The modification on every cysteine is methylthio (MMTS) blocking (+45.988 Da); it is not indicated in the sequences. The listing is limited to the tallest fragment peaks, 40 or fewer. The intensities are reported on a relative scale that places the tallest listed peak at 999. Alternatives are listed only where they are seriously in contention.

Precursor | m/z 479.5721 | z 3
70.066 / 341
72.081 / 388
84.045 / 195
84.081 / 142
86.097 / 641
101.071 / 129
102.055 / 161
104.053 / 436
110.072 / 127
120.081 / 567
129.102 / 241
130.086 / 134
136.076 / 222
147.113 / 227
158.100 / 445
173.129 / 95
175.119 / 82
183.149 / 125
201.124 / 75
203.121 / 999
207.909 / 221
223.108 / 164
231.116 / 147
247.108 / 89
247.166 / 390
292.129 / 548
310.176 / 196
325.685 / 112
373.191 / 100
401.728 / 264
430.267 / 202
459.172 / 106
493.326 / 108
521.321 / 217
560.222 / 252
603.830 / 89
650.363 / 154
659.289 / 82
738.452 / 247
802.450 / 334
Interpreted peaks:
147.113: y1 +K
310.176: y2 +Y
459.172: y3 +C
560.222: y4 +T
659.289: y5 +V
521.321: b5
650.363: b6 +E
325.685: b6(2+)
129.102: y1-18
130.086: y1-17
493.326: a5
70.066: imm. P
72.081: imm. V
84.045: imm. E-18
84.081: imm. K-17
86.097: imm. L/I
101.071: imm. Q
102.055: imm. E
136.076: imm. Y
Sequence: GPRPLEQVTCYK
Reliability: confident
Molecular formula: C62H101N17O18S2; Calculated monoisotopic mass: 1435.6952 Da; Precursor mass error: -0.5 ppm; Share of listed intensity explained: 41%; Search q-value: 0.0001; From protein: Cleavage and polyadenylation specificity factor subunit 4 (Cpsf4, Q8BQZ5); Protein positions: 178-189; Species: Mus musculus; Neutral mass: 1435.694 Da

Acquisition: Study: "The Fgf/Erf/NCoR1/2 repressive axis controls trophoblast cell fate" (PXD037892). Organism(s): Mus musculus. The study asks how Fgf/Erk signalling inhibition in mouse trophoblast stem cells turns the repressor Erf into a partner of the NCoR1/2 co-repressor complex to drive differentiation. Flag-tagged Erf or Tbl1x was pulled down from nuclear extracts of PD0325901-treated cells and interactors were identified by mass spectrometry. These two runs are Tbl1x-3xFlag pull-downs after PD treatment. Recorded for this sample: strain: TSGFP trophoblast stem cell line; material: trophoblast stem cells; genotype: Tbl1x-3xFlag overexpression; treatment: PD0325901; dose: 3 µM; extract: anti-FLAG co-immunoprecipitation of nuclear extract, on-bead digest; method: Q Exactive HF. Protease used: trypsin. Dissociation method: HCD.